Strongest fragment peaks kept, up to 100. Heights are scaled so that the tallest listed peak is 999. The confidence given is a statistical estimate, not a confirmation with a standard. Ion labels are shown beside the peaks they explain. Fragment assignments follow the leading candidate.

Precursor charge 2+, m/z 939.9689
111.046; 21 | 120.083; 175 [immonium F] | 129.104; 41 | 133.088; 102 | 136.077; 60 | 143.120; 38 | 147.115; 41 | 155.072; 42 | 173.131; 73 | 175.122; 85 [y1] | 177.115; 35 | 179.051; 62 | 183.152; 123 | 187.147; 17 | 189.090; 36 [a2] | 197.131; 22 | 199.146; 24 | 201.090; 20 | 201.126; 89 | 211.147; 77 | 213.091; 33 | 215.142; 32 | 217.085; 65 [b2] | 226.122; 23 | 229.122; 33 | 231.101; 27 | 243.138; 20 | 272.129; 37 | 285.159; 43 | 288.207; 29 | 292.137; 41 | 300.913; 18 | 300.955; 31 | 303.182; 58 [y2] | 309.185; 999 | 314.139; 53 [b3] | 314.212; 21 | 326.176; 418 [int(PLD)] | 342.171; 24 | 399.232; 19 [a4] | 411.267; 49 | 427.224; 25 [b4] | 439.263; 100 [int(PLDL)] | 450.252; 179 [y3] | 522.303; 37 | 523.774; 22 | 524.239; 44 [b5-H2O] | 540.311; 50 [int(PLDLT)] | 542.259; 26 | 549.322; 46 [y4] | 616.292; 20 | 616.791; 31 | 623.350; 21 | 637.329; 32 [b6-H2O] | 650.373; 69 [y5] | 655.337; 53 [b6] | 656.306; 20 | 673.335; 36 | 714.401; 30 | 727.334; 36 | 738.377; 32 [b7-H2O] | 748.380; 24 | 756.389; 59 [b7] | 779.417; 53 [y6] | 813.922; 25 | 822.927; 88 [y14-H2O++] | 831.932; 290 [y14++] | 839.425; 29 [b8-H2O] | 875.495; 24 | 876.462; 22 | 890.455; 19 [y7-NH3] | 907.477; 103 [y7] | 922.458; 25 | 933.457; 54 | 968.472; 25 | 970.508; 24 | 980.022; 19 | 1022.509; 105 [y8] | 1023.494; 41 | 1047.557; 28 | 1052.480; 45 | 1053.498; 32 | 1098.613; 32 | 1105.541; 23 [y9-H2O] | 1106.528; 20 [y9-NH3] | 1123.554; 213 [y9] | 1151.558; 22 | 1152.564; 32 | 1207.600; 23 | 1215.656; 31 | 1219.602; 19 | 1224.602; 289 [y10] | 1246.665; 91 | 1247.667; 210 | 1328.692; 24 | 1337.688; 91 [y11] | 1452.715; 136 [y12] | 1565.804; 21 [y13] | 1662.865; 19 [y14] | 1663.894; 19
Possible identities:
1) SEPLDLTTDQETVFQR	confident, 99%
PTMs: none; Chemical formula: C80H127N21O31; Calculated mass: 1877.9007 Da; Error: +12.0 ppm; Share of listed intensity explained: 47%; Cleavages seen: 14 of 15; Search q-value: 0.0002; Source protein: Replication restart protein PriA (priA, A0A1D2LDI7); Position in protein: 261-276; Measured neutral mass: 1877.923 Da

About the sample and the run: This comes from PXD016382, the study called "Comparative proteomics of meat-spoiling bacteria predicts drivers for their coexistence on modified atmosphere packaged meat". Sample details: material: bacterial cells; medium: meat simulation medium; time: exponential growth phase. Protein cleavage by trypsin. Data were collected with HCD fragmentation on Q Exactive HF-X.